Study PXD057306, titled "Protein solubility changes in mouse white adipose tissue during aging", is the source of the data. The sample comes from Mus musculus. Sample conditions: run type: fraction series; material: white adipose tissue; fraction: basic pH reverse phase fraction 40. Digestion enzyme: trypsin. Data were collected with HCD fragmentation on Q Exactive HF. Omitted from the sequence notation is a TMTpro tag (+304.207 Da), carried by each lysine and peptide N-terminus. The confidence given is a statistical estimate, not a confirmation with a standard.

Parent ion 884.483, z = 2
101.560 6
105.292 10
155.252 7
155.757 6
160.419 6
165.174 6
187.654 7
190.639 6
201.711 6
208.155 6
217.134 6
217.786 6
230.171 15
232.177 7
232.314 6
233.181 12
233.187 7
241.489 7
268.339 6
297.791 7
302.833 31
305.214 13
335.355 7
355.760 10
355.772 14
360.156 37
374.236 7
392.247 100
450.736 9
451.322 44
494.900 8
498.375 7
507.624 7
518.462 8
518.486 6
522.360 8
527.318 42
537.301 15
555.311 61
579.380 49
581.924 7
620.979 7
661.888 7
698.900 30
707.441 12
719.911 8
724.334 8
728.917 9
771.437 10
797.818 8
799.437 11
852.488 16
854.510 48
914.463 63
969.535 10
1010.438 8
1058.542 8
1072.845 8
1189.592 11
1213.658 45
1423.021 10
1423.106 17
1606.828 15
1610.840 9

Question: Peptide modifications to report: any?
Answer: None.

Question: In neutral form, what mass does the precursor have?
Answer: First m/z − 1.00728, then × 2: 1766.951 Da.

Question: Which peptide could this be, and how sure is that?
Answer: SYPFDFQGAK
Confidence: 99%

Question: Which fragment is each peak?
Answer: b1 (392.247), b5 (914.463), b2 (555.311), y3 (579.380), y5 (854.510), y8 (1213.658), y1 (451.322), a2 (527.318), int. PFD (360.156), b2-H2O (537.301), cleaved tag (305.214), y4 (707.441), b7 (1189.592), b4 (799.437), y6 (969.535), a4 (771.437), y2 (522.360)

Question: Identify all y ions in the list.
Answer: y1, y2, y3, y4, y5, y6 and y8.

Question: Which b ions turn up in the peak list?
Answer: b1, b2, b4, b5 and b7.

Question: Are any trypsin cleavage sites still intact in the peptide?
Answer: Zero.

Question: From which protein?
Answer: Ectonucleoside triphosphate diphosphohydrolase 1 (Entpd1, P55772), residues 158 to 167.